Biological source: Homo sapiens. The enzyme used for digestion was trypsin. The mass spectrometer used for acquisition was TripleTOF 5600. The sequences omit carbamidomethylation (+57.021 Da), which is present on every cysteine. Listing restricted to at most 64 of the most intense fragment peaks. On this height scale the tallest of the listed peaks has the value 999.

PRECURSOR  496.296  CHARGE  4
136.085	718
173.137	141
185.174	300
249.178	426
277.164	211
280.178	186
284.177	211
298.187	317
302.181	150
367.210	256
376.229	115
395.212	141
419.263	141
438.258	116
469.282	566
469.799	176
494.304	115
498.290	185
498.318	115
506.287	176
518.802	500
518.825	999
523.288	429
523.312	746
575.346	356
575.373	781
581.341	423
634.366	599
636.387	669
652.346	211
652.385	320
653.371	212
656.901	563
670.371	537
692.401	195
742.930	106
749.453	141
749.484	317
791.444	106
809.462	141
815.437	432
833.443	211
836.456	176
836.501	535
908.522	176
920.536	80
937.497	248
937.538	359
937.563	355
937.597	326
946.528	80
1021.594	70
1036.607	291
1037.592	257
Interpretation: SPVTLTAYIVTSLLGYRK - 0.99
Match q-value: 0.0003
Taxon: Homo sapiens
Observed mass: 1981.155 Da
Peak identities: 438.258 y11³⁺, 469.282 y8²⁺, 498.290 b5, 518.802 y9²⁺, 523.288 y4, 575.346 y10²⁺, 581.341 b6-H2O, 636.387 y5, 670.371 b7, 692.401 y12²⁺, 742.930 y13²⁺, 749.453 y6, 815.437 b8-H2O, 833.443 b8, 836.501 y7, 920.536 y8-NH3, 937.538 y8, 946.528 b9, 1036.607 y9